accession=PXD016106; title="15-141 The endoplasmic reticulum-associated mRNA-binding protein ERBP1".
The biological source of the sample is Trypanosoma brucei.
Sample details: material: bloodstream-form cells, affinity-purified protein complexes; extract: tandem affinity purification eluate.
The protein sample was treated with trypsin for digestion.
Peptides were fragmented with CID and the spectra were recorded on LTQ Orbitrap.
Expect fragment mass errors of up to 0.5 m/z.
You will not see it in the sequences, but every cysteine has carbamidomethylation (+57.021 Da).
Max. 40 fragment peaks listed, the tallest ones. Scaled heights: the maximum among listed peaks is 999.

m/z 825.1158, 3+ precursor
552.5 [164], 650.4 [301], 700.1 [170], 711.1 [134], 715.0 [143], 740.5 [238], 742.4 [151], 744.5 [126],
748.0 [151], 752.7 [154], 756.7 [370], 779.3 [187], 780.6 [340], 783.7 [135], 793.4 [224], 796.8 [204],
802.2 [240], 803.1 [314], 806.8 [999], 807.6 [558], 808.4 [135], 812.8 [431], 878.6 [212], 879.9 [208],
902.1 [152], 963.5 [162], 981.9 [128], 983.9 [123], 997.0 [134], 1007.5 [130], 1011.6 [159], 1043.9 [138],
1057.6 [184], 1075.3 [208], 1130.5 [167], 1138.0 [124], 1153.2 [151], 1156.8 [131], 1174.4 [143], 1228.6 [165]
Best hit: TLTASFLDILVPVPSDAFKPEGR, 90%
Chemical formula: C114H181N27O34
Source protein: Mu-adaptin 1, putative (Tb07.13M20.120, Q57YC8)
Precursor neutral mass: 2472.326 Da
Order taken from the database: T1-L2, T3-A4, S5-D8, P12-V13, P14-R23
Annotated peaks: y10++ at 552.5; y12++ +PV at 650.4; y13++ +V at 700.1; y14++ +L at 756.7; y15++ +I at 812.8; y19++ at 1043.9; y21++ +TA at 1130.5; b10-H2O or b20++ at 1057.6